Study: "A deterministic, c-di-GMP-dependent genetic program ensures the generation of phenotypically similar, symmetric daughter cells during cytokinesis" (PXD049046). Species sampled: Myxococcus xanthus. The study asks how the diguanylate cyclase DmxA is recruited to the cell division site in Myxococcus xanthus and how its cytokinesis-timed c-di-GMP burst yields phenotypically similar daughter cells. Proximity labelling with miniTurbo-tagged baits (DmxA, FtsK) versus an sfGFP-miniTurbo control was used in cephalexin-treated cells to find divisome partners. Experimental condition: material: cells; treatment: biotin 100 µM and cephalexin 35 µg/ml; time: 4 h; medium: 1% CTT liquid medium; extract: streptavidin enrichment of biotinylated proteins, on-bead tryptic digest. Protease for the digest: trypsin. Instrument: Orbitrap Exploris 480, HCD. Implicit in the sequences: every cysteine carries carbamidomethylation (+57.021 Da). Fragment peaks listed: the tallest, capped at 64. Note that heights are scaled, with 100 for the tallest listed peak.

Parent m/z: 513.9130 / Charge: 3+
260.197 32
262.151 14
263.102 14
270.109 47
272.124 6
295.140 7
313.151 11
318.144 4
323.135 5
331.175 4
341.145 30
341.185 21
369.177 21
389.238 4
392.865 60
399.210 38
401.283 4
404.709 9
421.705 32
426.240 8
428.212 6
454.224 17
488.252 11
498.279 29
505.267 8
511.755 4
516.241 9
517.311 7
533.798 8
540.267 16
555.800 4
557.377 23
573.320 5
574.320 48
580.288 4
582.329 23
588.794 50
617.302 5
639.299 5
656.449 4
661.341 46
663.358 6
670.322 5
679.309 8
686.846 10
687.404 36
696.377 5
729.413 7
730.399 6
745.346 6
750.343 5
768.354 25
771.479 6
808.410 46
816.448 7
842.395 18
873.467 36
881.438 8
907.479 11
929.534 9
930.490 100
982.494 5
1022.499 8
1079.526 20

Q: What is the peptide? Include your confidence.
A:
- EAYPGDVFYVHSR - near certain

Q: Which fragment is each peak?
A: 262.151 = y2; 399.210 = y3; 498.279 = y4; 661.341 = y5; 331.175 = y5(2+); 808.410 = y6; 404.709 = y6(2+); 907.479 = y7; 1022.499 = y8; 511.755 = y8(2+); 1079.526 = y9; 540.267 = y9(2+); 588.794 = y10(2+); 392.865 = y10(3+); 670.322 = y11(2+); 270.109 = internal-PGD; 272.124 = internal-GDV; 318.144 = internal-YPG; 369.177 = internal-PGDV; 516.241 = internal-PGDVF; 679.309 = internal-PGDVFY